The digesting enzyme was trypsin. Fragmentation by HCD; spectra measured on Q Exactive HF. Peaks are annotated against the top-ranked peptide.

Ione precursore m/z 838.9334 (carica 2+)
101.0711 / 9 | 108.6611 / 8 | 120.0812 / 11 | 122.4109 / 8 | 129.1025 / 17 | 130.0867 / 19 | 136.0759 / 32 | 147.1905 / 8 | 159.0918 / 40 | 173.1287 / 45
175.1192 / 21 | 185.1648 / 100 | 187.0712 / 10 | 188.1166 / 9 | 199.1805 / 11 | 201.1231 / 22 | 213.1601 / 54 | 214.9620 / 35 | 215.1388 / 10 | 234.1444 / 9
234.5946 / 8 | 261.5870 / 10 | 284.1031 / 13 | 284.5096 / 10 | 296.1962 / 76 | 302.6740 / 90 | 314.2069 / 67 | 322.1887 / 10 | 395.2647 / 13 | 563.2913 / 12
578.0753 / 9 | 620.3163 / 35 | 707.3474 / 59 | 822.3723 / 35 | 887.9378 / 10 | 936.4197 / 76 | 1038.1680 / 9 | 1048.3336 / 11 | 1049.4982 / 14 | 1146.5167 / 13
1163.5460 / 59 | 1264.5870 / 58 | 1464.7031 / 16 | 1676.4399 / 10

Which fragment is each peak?
  175.1192 y1
  322.1887 y2
  563.2913 y5
  620.3163 y6
  707.3474 y7
  822.3723 y8
  936.4197 y9
  1049.4982 y10
  1163.5460 y11
  1264.5870 y12
  1464.7031 y14
  213.1601 b2
  314.2069 b3
  1146.5167 y11-NH3
  296.1962 b3-H2O
  395.2647 b4-H2O
  185.1648 a2
  173.1287 TV-CO internal
  201.1231 TV internal
  215.1388 IT internal
  120.0812 imm(F)

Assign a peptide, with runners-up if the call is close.
VITVTNLNDSGPGSFR (0.99)

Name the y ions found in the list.
y1, y2, y5, y6, y7, y8, y9, y10, y11, y12 and y14.

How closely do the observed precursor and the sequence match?
From the calculated m/z, 838.9338, an error of -0.4 ppm follows.

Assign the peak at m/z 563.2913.
The ion at m/z 563.2913 is y5, corresponding to the last 5 residues (PGSFR), charge 1+.

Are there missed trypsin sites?
It has none.